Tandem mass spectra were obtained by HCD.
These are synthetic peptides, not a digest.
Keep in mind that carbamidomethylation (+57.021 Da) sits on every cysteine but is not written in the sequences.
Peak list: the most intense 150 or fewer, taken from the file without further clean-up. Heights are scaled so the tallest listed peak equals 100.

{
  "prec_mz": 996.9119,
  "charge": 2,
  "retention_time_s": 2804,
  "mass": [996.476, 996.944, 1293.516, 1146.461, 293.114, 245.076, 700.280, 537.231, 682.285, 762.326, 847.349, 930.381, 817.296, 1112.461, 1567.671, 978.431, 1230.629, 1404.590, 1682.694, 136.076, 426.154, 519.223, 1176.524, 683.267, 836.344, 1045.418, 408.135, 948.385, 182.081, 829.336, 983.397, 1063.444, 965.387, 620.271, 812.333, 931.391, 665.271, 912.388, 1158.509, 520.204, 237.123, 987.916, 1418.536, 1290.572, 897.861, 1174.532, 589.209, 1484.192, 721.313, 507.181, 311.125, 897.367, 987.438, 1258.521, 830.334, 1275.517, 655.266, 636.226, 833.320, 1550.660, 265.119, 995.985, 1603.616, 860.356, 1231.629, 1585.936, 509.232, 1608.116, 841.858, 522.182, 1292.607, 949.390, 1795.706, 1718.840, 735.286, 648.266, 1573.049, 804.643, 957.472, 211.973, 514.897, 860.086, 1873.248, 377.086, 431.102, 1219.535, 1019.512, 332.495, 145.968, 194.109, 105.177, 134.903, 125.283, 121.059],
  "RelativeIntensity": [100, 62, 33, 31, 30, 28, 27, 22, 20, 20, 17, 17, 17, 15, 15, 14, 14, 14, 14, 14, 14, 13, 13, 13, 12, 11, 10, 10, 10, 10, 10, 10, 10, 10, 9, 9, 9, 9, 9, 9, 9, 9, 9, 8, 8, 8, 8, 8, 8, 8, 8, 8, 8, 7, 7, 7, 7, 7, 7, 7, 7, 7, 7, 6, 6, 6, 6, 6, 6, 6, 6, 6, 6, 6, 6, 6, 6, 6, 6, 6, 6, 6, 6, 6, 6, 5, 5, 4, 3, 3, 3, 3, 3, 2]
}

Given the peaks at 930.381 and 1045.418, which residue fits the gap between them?
Measured gap 115.037 versus residue mass 115.027: a match to aspartate (D).

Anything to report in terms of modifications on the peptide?
Negative.

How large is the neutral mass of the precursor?
(m/z − 1.00728) × 2 = 1991.809 Da.

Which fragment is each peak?
imm. Y: 136.076
y1: 182.081
a2: 237.123
internal DE: 245.076
b2: 265.119
y2-H2O: 293.114
y2: 311.125
y3-H2O: 408.135
y3: 426.154
internal NNYD: 507.181
a5: 509.232
b5-H2O: 519.223
b5-NH3: 520.204
internal NYDE: 522.182
b5: 537.231
y4: 589.209
b6-H2O: 682.285
b6-NH3: 683.267
b6: 700.280
y6: 817.296
b7-H2O: 829.336
b7-H2O M+1: 830.334
b7: 847.349
y7-H2O: 912.388
y7: 930.381
y7 M+1: 931.391
p-H2O²⁺: 987.916
y8: 1045.418
b9: 1063.444
y9: 1146.461
b10-H2O: 1158.509
b10: 1176.524
y10-H2O: 1275.517
b11: 1290.572
y10: 1293.516
b12: 1404.590
b13-NH3: 1550.660
b13: 1567.671
b14: 1682.694

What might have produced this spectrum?
1. TYSNAYFTDLNNYDEY - almost certain

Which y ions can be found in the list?
y1, y2, y3, y4, y6, y7, y8, y9 and y10.

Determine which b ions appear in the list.
b2, b5, b6, b7, b9, b10, b11, b12, b13 and b14.

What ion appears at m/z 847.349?
At m/z 847.349: b7, corresponding to the first 7 residues (TYSNAYF), charge 1+.